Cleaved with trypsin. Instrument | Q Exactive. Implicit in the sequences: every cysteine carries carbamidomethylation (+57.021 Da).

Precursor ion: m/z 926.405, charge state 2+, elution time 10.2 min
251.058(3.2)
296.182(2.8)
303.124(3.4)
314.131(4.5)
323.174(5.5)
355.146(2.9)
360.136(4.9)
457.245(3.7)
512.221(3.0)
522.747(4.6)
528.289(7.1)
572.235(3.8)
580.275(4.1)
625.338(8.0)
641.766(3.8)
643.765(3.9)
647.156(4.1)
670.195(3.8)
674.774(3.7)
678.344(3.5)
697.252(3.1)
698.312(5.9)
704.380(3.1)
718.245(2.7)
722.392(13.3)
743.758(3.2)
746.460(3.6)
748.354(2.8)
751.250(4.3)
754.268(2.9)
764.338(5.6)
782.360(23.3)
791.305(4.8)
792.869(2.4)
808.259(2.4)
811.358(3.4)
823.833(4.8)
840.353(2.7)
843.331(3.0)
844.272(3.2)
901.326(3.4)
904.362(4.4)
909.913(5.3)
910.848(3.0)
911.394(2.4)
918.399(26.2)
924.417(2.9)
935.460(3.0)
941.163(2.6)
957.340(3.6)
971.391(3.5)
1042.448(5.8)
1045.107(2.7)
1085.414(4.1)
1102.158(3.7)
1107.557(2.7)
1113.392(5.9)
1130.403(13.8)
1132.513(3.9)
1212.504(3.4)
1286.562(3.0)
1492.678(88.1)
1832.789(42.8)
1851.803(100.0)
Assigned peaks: 528.29 = y_4 | 625.34 = y_5 | 722.39 = y_6 | 1042.45 = y_8 | 698.31 = y_11++ | 1492.68 = y_12 | 782.36 = y_13++ | 360.14 = b_3 | 1130.40 = b_9 | 1113.39 = b_9-NH3 | 1851.80 = precursor
Possible sequences:
* QCAPPQQCCPPPQQR [almost certain, 99%]
Modified residues: only the fixed ones
Theoretical neutral mass: 1850.7974 Da
Matched intensity: 53%
Neutral mass: 1850.795 Da